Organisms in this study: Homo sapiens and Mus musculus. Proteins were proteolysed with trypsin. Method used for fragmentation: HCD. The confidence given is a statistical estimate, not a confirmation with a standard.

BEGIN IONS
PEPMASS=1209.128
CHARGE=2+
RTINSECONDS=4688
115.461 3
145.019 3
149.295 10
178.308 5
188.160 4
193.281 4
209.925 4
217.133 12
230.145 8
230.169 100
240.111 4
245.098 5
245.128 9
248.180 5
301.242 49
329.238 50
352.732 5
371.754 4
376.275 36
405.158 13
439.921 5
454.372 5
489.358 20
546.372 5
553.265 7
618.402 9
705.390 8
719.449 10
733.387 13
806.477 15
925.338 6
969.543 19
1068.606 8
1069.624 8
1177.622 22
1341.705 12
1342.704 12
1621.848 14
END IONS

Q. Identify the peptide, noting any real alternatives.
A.
1. (tmt)-VPFC(cam)PM(ox)VGSEVYSTEIK(tmt)	99%

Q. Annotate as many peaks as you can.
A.
217.133	int. PF-CO
230.169	intact tag
245.128	int. PF
301.242	a1
329.238	b1
376.275	y1
405.158	int. PFC(cam)
489.358	y2
618.402	y3
705.390	a4
719.449	y4
733.387	b4
806.477	y5
969.543	y6
1068.606	y7
1341.705	y10
1342.704	y10 13C

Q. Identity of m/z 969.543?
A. You are looking at y6 at m/z 969.543, which corresponds to the last 6 residues (YSTEIK), charge 1+.

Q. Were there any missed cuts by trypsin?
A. No missed sites.